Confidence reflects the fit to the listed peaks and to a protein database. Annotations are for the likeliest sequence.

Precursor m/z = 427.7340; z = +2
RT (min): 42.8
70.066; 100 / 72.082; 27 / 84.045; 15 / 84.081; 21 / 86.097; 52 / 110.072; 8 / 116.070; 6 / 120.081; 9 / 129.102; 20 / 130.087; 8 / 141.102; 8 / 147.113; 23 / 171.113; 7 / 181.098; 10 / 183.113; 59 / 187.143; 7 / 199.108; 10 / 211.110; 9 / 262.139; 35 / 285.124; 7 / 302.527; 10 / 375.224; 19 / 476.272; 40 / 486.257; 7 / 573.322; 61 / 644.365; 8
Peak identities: 147.11 y1 +K, 262.14 y2 +D, 375.22 y3 +L, 476.27 y4 +T, 573.32 y5 +P, 644.37 y6 +A, 211.11 b2 +(pyro)-QV, 129.10 y1-H2O, 130.09 y1-NH3, 84.05 a1, 183.11 a2, 171.11 int(VA), 181.10 int(PT-H2O), 199.11 int(PT), 70.07 immonium P, 72.08 immonium V, 84.08 immonium K-NH3, 86.10 immonium L/I
First choice: (pyro)-QVAPTLDK
Match confidence: almost certain
Alternative assignments: none found
Molecular formula: C38H63N9O13
Matched intensity: 90%
Bonds covered: 6 of 7
Order not shown by the fragments: Q1-V2

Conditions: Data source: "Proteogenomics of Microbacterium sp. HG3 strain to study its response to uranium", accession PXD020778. Source organism: Microbacterium sp. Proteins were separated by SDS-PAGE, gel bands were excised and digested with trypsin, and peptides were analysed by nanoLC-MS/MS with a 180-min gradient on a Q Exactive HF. Recorded for this sample: strain: HG3. The digesting enzyme was trypsin. What were the spectra measured on? Q Exactive HF.